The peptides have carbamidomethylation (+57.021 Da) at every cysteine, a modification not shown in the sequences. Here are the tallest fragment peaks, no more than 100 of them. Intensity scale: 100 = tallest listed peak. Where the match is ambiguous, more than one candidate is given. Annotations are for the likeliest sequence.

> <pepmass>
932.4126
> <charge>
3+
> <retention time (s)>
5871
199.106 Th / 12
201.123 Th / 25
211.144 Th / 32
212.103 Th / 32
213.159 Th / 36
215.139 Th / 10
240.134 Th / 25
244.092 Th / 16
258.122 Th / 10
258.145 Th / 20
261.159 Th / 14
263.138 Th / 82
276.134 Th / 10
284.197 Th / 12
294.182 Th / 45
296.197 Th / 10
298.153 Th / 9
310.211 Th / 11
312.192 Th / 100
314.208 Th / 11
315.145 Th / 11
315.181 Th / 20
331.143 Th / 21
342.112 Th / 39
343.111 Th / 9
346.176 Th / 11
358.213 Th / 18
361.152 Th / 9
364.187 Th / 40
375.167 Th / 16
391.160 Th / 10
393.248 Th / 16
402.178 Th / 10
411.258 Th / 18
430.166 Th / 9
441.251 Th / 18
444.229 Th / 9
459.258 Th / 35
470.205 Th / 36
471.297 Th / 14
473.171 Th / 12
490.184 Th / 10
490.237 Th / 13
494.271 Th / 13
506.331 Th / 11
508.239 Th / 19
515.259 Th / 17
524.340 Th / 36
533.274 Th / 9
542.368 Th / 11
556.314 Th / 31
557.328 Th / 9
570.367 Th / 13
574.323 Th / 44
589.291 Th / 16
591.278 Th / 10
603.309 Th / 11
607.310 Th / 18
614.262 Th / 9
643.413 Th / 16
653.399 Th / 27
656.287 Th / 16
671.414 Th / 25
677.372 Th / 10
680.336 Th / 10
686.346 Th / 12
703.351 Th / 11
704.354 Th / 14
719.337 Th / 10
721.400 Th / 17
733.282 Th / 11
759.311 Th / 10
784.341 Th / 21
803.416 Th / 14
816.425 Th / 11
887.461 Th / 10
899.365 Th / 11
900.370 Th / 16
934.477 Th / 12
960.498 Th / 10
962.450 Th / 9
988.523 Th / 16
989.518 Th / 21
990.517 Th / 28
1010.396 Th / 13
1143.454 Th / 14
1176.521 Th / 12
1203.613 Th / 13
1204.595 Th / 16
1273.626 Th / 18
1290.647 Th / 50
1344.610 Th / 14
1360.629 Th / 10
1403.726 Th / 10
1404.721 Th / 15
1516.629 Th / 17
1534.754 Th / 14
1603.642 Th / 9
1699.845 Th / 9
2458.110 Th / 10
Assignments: y2 = 342.112, y3 = 470.205, b3-H2O = 240.134, y6 = 784.341, b3 = 258.145, y12 = 1516.629, y4 = 656.287, y8-NH3 = 1010.396, y7 = 899.365, y13 = 1603.642
Best match: IGSIFGAWCSLSPNYDQDGAWKYC
Certainty: 0.90
Error: +0.1 ppm | Cleavages seen: 8 of 23 | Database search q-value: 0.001

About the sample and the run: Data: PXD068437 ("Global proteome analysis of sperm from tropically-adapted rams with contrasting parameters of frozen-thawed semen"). Source species: Ovis aries. Sample conditions: strain: hair sheep. The digest was prepared with trypsin. The measurements were made on Q Exactive Plus.